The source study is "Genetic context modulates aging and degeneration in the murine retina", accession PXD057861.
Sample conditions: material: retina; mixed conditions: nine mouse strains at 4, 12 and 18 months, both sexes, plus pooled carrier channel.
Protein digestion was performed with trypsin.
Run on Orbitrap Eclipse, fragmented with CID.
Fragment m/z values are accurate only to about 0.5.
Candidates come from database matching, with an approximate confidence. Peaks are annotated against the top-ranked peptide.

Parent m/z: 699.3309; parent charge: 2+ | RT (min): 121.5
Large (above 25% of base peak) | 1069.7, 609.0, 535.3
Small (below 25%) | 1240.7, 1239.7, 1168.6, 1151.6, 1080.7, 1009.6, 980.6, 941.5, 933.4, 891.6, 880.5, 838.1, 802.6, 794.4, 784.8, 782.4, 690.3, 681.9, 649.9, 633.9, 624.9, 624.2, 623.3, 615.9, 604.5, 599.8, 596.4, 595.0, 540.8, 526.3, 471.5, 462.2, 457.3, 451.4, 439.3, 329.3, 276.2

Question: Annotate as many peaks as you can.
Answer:
| m/z | ion |
|---|---|
| 329.3 | y2 |
| 457.3 | y3 |
| 604.5 | y4 |
| 802.6 | y6 |
| 933.4 | y7 |
| 596.4 | b2 |
| 794.4 | b4 |
| 941.5 | b5 |
| 1069.7 | b6 |
| 439.3 | y3-18 |

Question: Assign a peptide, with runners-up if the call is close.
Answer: {"[TMTpro]-C[Carbamidomethyl]MPTFQFY": "secure, 99%"}

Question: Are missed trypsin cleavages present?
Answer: There are none.

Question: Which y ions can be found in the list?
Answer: y2, y3, y4, y6 and y7.

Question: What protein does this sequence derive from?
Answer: Thioredoxin (Txn, P10639), residues 73 to 80.